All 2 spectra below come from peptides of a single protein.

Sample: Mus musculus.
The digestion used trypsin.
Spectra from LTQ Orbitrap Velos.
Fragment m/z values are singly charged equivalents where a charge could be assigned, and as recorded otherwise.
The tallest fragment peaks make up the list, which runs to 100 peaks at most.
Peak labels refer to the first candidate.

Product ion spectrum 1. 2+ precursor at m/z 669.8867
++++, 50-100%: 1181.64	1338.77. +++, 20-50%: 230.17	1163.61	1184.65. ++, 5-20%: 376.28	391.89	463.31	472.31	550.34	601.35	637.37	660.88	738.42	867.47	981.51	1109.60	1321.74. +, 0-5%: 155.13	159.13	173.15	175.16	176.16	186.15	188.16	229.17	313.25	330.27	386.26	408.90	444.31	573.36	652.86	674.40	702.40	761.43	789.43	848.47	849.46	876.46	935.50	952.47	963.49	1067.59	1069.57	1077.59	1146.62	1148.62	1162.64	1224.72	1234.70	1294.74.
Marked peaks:
230.17 intact tag
376.28 y1
444.31 a2
463.31 y2
472.31 b2
550.34 y3
573.36 a3
601.35 b3
637.37 y4
660.88 p-H2O²⁺
674.40 a4
702.40 b4
738.42 y5
761.43 a5
789.43 b5
849.46 y6-H2O
867.47 y6
876.46 b6
935.50 a7
963.49 b7
1224.72 y7
1338.77 p
Leading candidate: NK(+229.16)ETSSSK(+229.16)
How sure: 0.99

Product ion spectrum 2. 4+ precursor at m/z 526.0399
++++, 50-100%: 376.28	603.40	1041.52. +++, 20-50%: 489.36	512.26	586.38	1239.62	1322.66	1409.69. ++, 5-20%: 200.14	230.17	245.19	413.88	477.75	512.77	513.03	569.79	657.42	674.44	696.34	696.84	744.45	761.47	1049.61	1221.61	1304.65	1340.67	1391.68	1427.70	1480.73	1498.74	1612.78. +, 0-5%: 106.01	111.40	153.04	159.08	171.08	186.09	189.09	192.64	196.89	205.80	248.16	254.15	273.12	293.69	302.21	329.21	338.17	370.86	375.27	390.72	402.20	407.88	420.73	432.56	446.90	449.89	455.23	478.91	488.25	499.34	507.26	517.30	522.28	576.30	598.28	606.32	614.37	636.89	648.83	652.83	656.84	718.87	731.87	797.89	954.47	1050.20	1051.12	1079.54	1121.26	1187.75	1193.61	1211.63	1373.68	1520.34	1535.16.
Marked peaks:
159.08 internal SA
171.08 internal TS-H2O
186.09 internal AN
189.09 internal TS
230.17 intact tag
245.19 y2²⁺
248.16 b2²⁺
273.12 internal SAN
293.69 y3-NH3²⁺
329.21 y4-NH3²⁺
376.28 y1
413.88 b9³⁺
420.73 b5²⁺
477.75 b6²⁺
489.36 y2
512.26 b7-H2O²⁺
569.79 b8²⁺
586.38 y3-NH3
603.40 y3
657.42 y4-NH3
674.44 y4
744.45 y5-NH3
761.47 y5
797.89 b13-H2O²⁺
1041.52 b7
1211.63 a9
1221.61 b9-H2O
1239.62 b9
1322.66 b10-H2O
1340.67 b10
1409.69 b11-H2O
1427.70 b11
1480.73 b12-H2O
1498.74 b12
1612.78 b13
Leading candidate: HK(+229.16)DTENSPTTSANLK(+229.16)
How sure: 0.99

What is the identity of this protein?
Breast carcinoma-amplified sequence 1 homolog (Bcas1, Q80YN3).

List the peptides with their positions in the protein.
HKDTENSPTTSANLK (354-368), NKETSSSK (538-545).

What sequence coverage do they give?
A total of 23 of 633 residues (4%).